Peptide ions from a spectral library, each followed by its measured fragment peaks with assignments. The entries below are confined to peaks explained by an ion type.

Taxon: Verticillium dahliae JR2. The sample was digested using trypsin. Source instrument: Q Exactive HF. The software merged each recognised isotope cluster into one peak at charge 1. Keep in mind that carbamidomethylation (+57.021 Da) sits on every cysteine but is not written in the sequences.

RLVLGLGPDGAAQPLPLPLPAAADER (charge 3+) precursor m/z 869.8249
183.149 23 int PL-CO
200.104 3 int AQ
211.144 15 int PL
213.159 1 int LV
226.119 1 int QP
270.109 5 int GPD
304.162 14 y2+
308.197 5 int PLP
327.129 3 int GPDG
339.201 2 int QPL
369.259 3 b3+
421.279 4 int PLPL
461.275 1 b9++
482.344 4 b4+
539.365 1 b5+
615.848 1 b13-H2O++
624.452 1 a6+
652.450 13 b6+
729.353 33 y7+
921.551 7 b9+
939.490 53 y9+
978.574 11 b10+
1049.609 20 b11+
1052.573 4 y10+
1092.646 3 a12+
1120.647 18 b12+
1149.625 100 y11+
1220.714 8 a13+
1248.704 47 b13+
1345.757 10 b14+
1359.764 30 y13+
1458.834 17 b15+
ID confidence: 0.99

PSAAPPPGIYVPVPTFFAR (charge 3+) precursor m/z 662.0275
169.134 12 int VP-CO
171.113 2 int GI
175.119 4 y1+
195.112 1 int PP
197.129 7 int VP
256.129 2 b3+
327.166 5 b4+
349.187 4 int PPPG
365.216 3 int PPGI
424.221 6 b5+
462.272 13 int PPPGI
521.274 3 b6+
528.282 1 int PPGIY
540.295 3 y4+
625.335 10 int PPPGIY
641.342 5 y5+
675.346 31 b8+
721.371 3 y6-NH3+
738.393 48 y6+
760.434 5 a9+
788.430 38 b9+
837.459 3 y7+
934.515 100 y8+
951.498 16 b10+
1033.579 5 y9+
1050.566 3 b11+
1196.633 2 y10+
ID confidence: 0.99

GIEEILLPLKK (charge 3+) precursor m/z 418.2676
102.056 4 imm E
129.103 21 y1-H2O+
130.087 2 y1-NH3+
143.118 100 a2+
147.113 6 y1+
171.113 17 b2+
183.149 7 int LP-CO
199.181 7 int IL-CO
211.145 8 int LP
215.140 8 int IE-CO
227.176 6 int IL
231.098 11 int EE-CO
241.082 10 int EE-H2O
242.185 2 int LK
243.133 4 int IE
243.176 5 y4++
257.198 2 y2-H2O+
259.093 20 int EE
275.209 17 y2+
300.156 1 b3+
324.229 3 int LLP
339.239 13 int PLK
354.166 12 int IEE-H2O
372.177 8 int IEE
388.292 4 y3+
412.803 1 y7++
429.198 4 b4+
452.324 2 int LPLK
485.344 65 y4+
514.286 1 a5+
542.283 4 b5+
598.430 21 y5+
711.512 18 y6+
824.594 7 y7+
1064.675 3 y9-H2O+
ID confidence: 0.99